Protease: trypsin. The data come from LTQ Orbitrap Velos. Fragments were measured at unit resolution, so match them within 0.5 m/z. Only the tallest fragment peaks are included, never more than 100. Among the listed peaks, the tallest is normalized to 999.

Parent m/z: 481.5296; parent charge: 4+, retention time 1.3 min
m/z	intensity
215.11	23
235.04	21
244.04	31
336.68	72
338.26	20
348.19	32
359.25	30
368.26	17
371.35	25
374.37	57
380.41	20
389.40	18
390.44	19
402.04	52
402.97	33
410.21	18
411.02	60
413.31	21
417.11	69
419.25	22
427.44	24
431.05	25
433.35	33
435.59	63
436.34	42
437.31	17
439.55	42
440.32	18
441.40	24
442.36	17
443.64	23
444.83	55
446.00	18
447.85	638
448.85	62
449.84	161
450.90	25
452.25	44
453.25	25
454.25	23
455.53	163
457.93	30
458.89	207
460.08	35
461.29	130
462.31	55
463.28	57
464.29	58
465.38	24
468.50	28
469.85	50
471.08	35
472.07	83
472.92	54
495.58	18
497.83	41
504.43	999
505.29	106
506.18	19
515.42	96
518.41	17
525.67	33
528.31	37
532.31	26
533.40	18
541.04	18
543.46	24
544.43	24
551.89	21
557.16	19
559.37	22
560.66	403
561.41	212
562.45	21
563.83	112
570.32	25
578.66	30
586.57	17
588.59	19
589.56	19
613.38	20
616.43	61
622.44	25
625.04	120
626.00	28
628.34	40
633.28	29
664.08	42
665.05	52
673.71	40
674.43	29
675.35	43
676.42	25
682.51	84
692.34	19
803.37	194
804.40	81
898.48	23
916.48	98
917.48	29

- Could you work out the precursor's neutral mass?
  1922.089 Da, the result of (m/z minus 1.00728) times 4.

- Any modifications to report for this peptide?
  The answer is no.

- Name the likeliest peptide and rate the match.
  YALLVDQLIGQHQVVVK
Conf.: near certain, 99%

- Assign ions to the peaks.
  447.85 -> y8++ | 504.43 -> y9++ +I | 560.66 -> y10++ +L | 625.04 -> y11++ +Q | 682.51 -> y12++ +D | 455.53 -> y12+++ | 563.83 -> y15+++ +LLV | 235.04 -> b2 +YA | 348.19 -> b3 +L | 461.29 -> b4 +L | 675.35 -> b6 +VD | 803.37 -> b7 +Q | 916.48 -> b8 +L | 458.89 -> b8++ | 515.42 -> b9++ +I | 462.31 -> b4 13C | 804.40 -> b7 13C | 917.48 -> b8 13C

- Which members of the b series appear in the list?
  b2, b3, b4, b6, b7, b8 and b9.

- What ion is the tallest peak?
  m/z 504.43, ion y9++, the last 9 residues (IGQHQVVVK), charge 2+.